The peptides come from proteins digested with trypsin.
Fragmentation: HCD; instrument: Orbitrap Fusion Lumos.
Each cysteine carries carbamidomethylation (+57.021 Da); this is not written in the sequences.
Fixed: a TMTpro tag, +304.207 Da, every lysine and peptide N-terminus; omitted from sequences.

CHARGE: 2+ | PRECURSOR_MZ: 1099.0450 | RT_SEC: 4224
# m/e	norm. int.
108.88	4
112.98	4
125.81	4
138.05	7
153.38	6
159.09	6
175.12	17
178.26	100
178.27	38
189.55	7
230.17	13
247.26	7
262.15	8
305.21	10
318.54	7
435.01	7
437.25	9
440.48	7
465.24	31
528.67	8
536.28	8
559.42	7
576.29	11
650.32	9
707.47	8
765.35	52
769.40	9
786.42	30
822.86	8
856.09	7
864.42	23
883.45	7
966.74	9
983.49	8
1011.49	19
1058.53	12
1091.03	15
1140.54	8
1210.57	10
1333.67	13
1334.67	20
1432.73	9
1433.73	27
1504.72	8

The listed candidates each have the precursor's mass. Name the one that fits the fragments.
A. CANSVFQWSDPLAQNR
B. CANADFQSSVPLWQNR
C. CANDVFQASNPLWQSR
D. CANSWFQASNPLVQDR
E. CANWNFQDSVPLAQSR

Option C.

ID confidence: 99%
Labelled peaks: 175.12 [y1 +R], 262.15 [y2 +S], 576.29 [y4 +WQ], 786.42 [y6 +PL], 1058.53 [y9 +ASN], 1333.67 [y11 +FQ], 1432.73 [y12 +V], 465.24 [b1 +C], 536.28 [b2 +A], 650.32 [b3 +N], 765.35 [b4 +D], 864.42 [b5 +V], 1011.49 [b6 +F], 1210.57 [b8 +QA], 769.40 [y6-NH3], 883.45 [y7-NH3], 437.25 [a1], 983.49 [a6], 159.09 [Imm-W], 305.21 [intact tag], 1334.67 [y11 M+1]